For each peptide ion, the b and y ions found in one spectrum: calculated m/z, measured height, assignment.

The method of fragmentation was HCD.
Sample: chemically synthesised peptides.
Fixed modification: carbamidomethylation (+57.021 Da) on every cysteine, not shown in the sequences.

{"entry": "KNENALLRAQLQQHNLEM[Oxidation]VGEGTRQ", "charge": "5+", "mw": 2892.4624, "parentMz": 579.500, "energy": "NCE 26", "masses": [147.076,303.178,324.159,373.693,404.225,447.211,461.247,548.969,557.268,569.820,586.983,590.289,624.678,626.362,647.311,667.692,690.391,716.704,746.379,749.727,754.421,768.734,822.950,879.972,1001.035], "heights": [85,12,24,24,49,24,548,37,37,73,207,414,305,37,536,792,24,999,85,97,24,85,24,24,12], "assignment": ["y1","y2","y6(2+)","y7(2+)","y3","y8(2+)","y4","b14(3+)","b5","b10(2+)","b15(3+)","y5","b16(3+)","b11(2+)","y6","b17(3+)","b12(2+)","b18(3+)","y7","b19(3+)","b13(2+)","b20(3+)","b14(2+)","b15(2+)","b17(2+)"]}

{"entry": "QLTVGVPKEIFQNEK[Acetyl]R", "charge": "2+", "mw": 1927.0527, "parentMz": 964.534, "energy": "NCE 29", "masses": [175.119,242.150,343.198,345.224,499.287,598.356,665.859,716.369,843.962,863.437,900.504,976.521,1105.564,1330.711,1486.801], "heights": [40,120,50,100,40,70,210,40,90,100,30,40,50,999,190], "assignment": ["y1","b2","b3","y2","b5","b6","y10(2+)","y5","y14(2+)","y6","y15(2+)","y7","y8","y10","y12"]}

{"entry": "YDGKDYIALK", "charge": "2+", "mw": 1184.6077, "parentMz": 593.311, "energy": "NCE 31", "masses": [147.113,260.197,279.098,331.234,336.119,425.755,428.198,444.318,454.266,463.716,464.214,511.779,579.241,607.381,722.408,742.304,850.503,855.388,907.525,926.425,1022.552,1039.510], "heights": [829,390,320,320,60,70,20,90,999,30,80,749,120,230,539,110,80,160,470,320,250,140], "assignment": ["y1","y2","b2","y3","b3","y7(2+)","b7(2+)","y4","y8(2+)","b8(2+)","b4","y9(2+)","b5","y5","y6","b6","y7","b7","y8","b8","y9","b9"]}

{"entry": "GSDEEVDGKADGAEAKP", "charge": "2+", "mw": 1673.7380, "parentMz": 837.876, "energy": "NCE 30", "masses": [145.061,260.088,315.203,389.130,472.246,518.173,529.759,572.304,579.293,617.241,643.815,687.331,708.336,732.268,758.368,886.463,917.385,943.484,988.422,1058.511,1103.449,1157.580,1360.550], "heights": [94,359,484,515,62,968,62,359,109,578,125,250,109,250,500,94,156,562,421,999,531,328,578], "assignment": ["b2","b3","y3","b4","y10(2+)","b5","y11(2+)","y6","y12(2+)","b6","y13(2+)","y7","y14(2+)","b7","y8","y9","b9","y10","b10","y11","b11","y12","b14"]}

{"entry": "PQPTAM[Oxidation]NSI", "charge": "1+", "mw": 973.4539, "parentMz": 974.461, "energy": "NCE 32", "masses": [226.119,323.171,333.177,424.219,480.212,495.256,551.249,642.292,652.297,749.350,756.334,843.367,877.408], "heights": [450,20,40,100,70,100,60,100,20,999,50,40,20], "assignment": ["b2","b3","y3","b4","y4","b5","y5","b6","y6","y7","b7","b8","y8"]}

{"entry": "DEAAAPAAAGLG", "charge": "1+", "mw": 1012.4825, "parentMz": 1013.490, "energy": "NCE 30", "masses": [245.077,246.145,316.114,317.182,387.151,388.219,458.188,555.241,556.309,626.278,627.346,697.315,768.352,825.374], "heights": [80,20,370,30,380,70,320,150,999,200,90,230,110,120], "assignment": ["b2","y3","b3","y4","b4","y5","b5","b6","y7","b7","y8","b8","b9","b10"]}

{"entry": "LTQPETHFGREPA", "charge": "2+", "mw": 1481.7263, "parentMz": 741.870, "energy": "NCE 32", "masses": [187.108,215.139,343.198,407.204,440.250,457.728,472.251,522.249,529.273,569.293,570.775,634.805,648.820,676.341,685.328,697.347,807.400,813.400,914.448,1043.490,1140.543,1167.591,1268.602,1296.633,1369.650], "heights": [130,50,30,50,50,90,20,30,240,20,809,50,50,280,90,10,20,220,180,90,999,20,70,30,10], "assignment": ["y2","b2","b3","y7(2+)","b4","y8(2+)","y4","y9(2+)","y5","b5","y10(2+)","y11(2+)","b11(2+)","y6","y12(2+)","b12(2+)","b7","y7","y8","y9","y10","b10","y11","b11","y12"]}

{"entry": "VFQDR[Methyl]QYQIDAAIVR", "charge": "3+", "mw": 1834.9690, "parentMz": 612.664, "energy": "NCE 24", "masses": [175.119,247.144,274.187,375.203,379.232,387.271,394.706,443.261,458.309,476.238,524.793,529.346,540.267,596.809,644.373,654.323,660.346,673.881,689.841,725.360,731.394,757.457,788.405,795.423,868.958,885.515,951.468,1048.579,1079.527], "heights": [20,190,20,30,50,70,30,20,130,100,10,260,519,140,819,140,20,50,50,20,250,549,120,999,240,160,140,40,180], "assignment": ["y1","b2","y2","b3","y7(2+)","y3","b6(2+)","y8(2+)","y4","b7(2+)","y9(2+)","y5","b8(2+)","b9(2+)","y6","b10(2+)","b5","y11(2+)","b11(2+)","b12(2+)","y12(2+)","y7","b6","y13(2+)","y14(2+)","y8","b7","y9","b8"]}

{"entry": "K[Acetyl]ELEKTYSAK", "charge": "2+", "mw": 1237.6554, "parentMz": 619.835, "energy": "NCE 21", "masses": [147.113,218.150,300.155,305.182,413.239,468.245,534.782,542.282,569.293,697.388,826.430,934.488,939.515,1021.520,1068.557,1092.557], "heights": [330,90,729,240,130,90,120,220,310,320,360,110,999,110,110,490], "assignment": ["y1","y2","b2","y3","b3","y4","y9(2+)","b4","y5","y6","y7","b7","y8","b8","y9","b9"]}

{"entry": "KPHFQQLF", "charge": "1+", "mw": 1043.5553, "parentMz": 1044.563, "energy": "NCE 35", "masses": [166.086,226.155,279.170,363.214,407.229,510.282,535.287,682.356,766.399,819.415,879.484,916.468], "heights": [170,579,150,759,110,599,110,80,360,999,390,430], "assignment": ["y1","b2","y2","b3","y3","b4","y4","y5","b6","y6","b7","y7"]}

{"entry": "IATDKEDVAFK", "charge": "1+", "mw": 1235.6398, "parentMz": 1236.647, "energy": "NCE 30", "masses": [185.128,294.181,401.203,464.287,529.298,579.314,658.341,708.356,773.368,836.451,872.436,943.473,951.478,1052.526,1090.542,1123.563], "heights": [170,190,150,280,180,270,440,270,999,559,799,699,130,210,599,120], "assignment": ["b2","y2","b4","y4","b5","y5","b6","y6","b7","y7","b8","b9","y8","y9","b10","y10"]}

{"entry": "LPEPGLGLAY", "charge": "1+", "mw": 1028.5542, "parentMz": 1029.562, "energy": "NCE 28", "masses": [211.144,340.187,437.239,494.261,607.345,664.366,690.382,777.451,819.425,848.488,916.477], "heights": [20,30,10,80,160,140,999,230,50,230,110], "assignment": ["b2","b3","b4","b5","b6","b7","y7","b8","y8","b9","y9"]}

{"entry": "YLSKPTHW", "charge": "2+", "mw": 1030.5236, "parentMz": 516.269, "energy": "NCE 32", "masses": [205.097,277.155,342.156,364.187,378.195,434.737,443.204,540.257,668.352,755.383,827.441,868.468], "heights": [500,310,340,60,60,190,60,889,130,999,130,140], "assignment": ["y1","b2","y2","b3","y6(2+)","y7(2+)","y3","y4","y5","y6","b7","y7"]}